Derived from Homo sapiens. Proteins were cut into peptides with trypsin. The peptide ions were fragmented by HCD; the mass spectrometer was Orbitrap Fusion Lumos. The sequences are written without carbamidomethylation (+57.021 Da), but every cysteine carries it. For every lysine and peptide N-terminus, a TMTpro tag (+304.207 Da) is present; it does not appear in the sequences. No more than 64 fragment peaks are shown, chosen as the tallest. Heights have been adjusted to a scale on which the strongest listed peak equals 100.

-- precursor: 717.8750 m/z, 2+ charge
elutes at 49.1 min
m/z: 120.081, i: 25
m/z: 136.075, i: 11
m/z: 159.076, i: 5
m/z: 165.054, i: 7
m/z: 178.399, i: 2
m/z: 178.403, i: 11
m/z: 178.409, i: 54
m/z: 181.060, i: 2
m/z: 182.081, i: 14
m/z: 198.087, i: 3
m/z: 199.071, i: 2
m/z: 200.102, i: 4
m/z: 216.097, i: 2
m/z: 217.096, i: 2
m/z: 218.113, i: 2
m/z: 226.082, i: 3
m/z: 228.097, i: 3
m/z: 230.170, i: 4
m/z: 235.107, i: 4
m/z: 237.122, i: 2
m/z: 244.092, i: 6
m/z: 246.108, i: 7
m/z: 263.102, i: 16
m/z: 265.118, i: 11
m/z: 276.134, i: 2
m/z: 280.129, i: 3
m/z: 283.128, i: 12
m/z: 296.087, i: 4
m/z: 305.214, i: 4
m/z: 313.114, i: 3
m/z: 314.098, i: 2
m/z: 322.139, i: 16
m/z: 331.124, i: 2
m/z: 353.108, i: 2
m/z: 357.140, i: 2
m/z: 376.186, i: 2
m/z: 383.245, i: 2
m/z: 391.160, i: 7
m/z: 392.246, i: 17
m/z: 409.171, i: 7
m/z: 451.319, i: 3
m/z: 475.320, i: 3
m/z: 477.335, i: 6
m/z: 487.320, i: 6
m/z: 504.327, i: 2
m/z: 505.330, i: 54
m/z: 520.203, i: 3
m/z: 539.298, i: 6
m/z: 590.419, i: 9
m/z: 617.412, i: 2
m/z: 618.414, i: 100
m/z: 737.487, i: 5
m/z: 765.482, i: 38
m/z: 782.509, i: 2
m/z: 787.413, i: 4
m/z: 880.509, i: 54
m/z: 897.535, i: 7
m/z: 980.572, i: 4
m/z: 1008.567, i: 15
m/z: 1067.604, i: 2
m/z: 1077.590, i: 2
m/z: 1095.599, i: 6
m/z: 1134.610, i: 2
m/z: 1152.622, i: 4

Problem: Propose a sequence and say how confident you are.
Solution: {"SLIFDQSGTY": "very strong"}

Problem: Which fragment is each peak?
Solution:
m/z 120.081: Imm-F
m/z 136.075: Imm-Y
m/z 159.076: internal GT
m/z 182.081: y1
m/z 198.087: internal QS-H2O
m/z 216.097: internal QS
m/z 228.097: internal SGT-H2O
m/z 235.107: internal FD-CO
m/z 244.092: internal DQ
m/z 246.108: internal SGT
m/z 263.102: internal FD
m/z 265.118: y2-H2O
m/z 283.128: y2
m/z 305.214: tag ion
m/z 313.114: internal DQS-H2O
m/z 322.139: y3-H2O
m/z 331.124: internal DQS
m/z 376.186: internal IFD
m/z 391.160: internal FDQ
m/z 392.246: b1
m/z 409.171: y4-H2O
m/z 477.335: a2
m/z 487.320: b2-H2O
m/z 505.330: b2
m/z 590.419: a3
m/z 618.414: b3
m/z 737.487: a4
m/z 765.482: b4
m/z 880.509: b5
m/z 980.572: a6
m/z 1008.567: b6
m/z 1067.604: a7
m/z 1077.590: b7-H2O
m/z 1095.599: b7
m/z 1134.610: b8-H2O
m/z 1152.622: b8

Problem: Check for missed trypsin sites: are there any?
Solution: Zero missed sites.

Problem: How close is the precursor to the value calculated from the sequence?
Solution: The computed m/z is 717.8754; the error is therefore -0.6 ppm.

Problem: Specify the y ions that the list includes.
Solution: y1 and y2.